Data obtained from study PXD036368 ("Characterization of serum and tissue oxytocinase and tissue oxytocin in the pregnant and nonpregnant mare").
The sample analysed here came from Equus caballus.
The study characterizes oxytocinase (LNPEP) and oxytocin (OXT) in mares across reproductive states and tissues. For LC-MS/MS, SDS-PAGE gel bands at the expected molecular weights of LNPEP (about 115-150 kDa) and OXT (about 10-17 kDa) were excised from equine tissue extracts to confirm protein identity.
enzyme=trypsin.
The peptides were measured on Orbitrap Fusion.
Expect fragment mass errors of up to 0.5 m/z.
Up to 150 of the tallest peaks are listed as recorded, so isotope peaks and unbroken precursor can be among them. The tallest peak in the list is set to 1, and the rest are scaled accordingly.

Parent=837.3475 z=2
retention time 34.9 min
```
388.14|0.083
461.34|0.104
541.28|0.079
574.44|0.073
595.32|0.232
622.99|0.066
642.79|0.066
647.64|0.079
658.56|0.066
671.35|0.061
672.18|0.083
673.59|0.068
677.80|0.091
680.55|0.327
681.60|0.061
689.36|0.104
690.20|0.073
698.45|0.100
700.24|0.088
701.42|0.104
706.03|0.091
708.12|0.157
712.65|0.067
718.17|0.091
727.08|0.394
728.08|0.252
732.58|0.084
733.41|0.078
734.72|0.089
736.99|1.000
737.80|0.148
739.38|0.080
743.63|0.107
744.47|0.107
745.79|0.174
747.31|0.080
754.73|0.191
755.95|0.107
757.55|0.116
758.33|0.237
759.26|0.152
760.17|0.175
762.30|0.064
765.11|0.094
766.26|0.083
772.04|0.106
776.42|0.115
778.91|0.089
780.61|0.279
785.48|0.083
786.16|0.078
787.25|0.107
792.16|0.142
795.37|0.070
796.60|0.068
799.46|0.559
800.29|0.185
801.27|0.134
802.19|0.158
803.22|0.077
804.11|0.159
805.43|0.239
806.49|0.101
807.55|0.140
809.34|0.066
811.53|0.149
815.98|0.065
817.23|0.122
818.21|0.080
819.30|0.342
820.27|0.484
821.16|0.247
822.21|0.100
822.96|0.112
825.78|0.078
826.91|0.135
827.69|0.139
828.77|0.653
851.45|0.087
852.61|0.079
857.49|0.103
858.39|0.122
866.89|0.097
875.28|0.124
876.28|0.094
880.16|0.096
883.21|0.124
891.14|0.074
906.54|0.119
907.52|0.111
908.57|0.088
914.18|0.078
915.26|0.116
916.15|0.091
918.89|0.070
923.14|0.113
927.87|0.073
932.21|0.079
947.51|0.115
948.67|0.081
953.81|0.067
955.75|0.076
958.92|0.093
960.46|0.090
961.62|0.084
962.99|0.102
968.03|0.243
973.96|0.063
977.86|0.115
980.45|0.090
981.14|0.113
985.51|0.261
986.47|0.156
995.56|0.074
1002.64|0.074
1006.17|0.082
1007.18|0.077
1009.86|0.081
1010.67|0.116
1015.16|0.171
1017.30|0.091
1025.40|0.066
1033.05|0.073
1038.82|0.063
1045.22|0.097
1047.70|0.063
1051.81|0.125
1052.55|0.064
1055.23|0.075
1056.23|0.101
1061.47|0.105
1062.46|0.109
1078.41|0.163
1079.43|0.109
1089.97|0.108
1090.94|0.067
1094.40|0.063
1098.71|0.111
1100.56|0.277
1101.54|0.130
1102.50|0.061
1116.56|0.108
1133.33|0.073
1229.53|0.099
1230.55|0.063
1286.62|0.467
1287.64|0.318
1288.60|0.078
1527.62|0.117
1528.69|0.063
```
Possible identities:
  NSWGEDWGM(ox)N(deam)GYIK	probable, 90%
PTMs: oxidation on M9 and deamidation on N10
Elemental formula: C74H100N18O25S
Bond coverage: 9 of 13
Observed mass: 1672.680 Da
Stretches of unproven order: G8-M9, N10-I13
Annotated peaks:
595.32 y5
799.46 y7 +GM(ox)
985.51 y8 +W
1100.56 y9 +D
1229.53 y10 +E
1286.62 y11 +G
736.99 y12(2+) +W
780.61 y13(2+) +S
388.14 b3 +NSW
574.44 b5 +GE
689.36 b6 +D
1527.62 b13
671.35 b6-18
858.39 b7-17
1061.47 b9-18
1062.46 b9-17
828.77 p-18(2+)
800.29 y7 M+1
986.47 y8 M+1
1101.54 y9 M+1
1230.55 y10 M+1
1287.64 y11 M+1
1528.69 b13 M+1